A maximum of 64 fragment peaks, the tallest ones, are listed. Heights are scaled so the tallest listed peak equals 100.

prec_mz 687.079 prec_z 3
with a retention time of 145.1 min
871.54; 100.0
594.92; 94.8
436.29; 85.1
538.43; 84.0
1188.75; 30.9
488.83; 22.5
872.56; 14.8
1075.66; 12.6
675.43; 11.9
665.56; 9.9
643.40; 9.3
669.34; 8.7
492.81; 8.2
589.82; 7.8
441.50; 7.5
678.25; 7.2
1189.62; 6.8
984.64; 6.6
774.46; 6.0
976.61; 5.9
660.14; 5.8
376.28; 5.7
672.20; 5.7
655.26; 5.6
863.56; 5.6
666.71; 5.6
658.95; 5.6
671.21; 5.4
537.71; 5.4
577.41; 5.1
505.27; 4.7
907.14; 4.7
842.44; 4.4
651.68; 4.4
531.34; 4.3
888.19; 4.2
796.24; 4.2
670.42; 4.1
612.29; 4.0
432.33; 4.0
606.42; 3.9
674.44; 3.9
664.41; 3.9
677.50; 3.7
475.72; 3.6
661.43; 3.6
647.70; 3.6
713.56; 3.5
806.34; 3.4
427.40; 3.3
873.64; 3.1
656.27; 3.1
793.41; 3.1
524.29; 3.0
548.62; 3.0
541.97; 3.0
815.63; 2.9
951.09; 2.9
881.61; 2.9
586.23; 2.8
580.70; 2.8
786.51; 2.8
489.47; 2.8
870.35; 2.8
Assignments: [(376.28, "y1"), (505.27, "y2"), (606.42, "y3"), (677.50, "y4"), (774.46, "y5"), (871.54, "y6"), (436.29, "y6 2+"), (984.64, "y7"), (492.81, "y7 2+"), (577.41, "b3"), (863.56, "b6"), (976.61, "b7"), (488.83, "b7 2+"), (1075.66, "b8"), (538.43, "b8 2+"), (1188.75, "b9"), (594.92, "b9 2+"), (643.40, "b10 2+"), (872.56, "y6 13C"), (1189.62, "b9 13C")]
Match: (tmt)-YLATQGIVIPPATEK(tmt)
How sure: almost certain
Mods: a TMT 6/10/11-plex tag on the N-terminus and a TMT 6/10/11-plex tag on K15
Bond coverage: 10 of 14
From protein: Uncharacterized protein C3orf38 (C3orf38, Q5JPI3)
Position in protein: 74-88
Organism: Homo sapiens
Neutral mass: 2058.215 Da
Order not fixed by the main ion series: Y1-A3, T4-G6

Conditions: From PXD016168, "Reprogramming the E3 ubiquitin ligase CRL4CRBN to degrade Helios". The biological material was derived from Homo sapiens. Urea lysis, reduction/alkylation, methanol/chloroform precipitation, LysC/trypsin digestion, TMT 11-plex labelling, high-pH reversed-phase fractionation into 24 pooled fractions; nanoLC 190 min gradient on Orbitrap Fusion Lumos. Experimental condition: run type: fraction series; strain: Jurkat; material: cells; health: T-cell acute lymphoblastic leukemia cell line; time: 4 hours; tmt channels: vehicle (DMSO) x3, ALV1 1 µM, ALV2 1 µM; fraction: 8. Peptides were generated by digestion with trypsin. MS2 spectra: CID, acquired on Orbitrap Fusion Lumos. Fragment tolerance: 0.5 m/z.